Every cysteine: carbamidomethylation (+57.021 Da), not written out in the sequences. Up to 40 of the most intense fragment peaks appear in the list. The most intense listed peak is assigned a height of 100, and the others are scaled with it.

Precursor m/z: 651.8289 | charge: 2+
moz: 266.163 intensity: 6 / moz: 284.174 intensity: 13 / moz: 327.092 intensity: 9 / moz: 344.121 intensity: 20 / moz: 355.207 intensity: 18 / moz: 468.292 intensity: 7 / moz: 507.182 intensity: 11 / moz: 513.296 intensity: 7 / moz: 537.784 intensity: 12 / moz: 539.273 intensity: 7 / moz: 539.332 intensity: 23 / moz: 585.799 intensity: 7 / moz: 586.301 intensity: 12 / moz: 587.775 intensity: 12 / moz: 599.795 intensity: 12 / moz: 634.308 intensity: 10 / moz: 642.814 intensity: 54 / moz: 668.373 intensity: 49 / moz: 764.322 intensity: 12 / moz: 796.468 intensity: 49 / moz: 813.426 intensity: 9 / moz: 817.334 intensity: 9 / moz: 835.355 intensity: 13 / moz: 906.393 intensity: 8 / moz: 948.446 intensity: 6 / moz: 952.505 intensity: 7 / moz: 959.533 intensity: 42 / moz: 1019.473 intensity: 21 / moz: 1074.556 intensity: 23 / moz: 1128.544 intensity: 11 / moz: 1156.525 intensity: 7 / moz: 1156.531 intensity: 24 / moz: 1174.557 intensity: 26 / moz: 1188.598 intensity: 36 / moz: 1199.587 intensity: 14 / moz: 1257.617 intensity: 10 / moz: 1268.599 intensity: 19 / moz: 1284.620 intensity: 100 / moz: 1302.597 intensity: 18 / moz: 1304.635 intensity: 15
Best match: NNDYKEAIAHK (confidence 99%)
Modified residues: none | Formula: C56H87N17O19 | Monoisotopic mass: 1301.6364 Da | Neutral mass: 1301.643 Da
Peak labels:
284.174	y2
355.207	y3
468.292	y4
539.332	y5
668.373	y6
796.468	y7
959.533	y8
1074.556	y9
537.784	y9²⁺
1188.598	y10
344.121	b3
507.182	b4
764.322	b6
835.355	b7
948.446	b8
1019.473	b9
1156.531	b10
266.163	y2-H2O
585.799	y10-H2O²⁺
586.301	y10-NH3²⁺
327.092	b3-NH3
817.334	b7-H2O
1128.544	a10
642.814	precursor-H2O²⁺

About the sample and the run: Material from Chryseobacterium nematophagum was analysed. Recorded for this sample: material: culture supernatant (secreted proteins); time: overnight culture; extract: TCA precipitation. enzyme=trypsin. Spectrometer: timsTOF HT.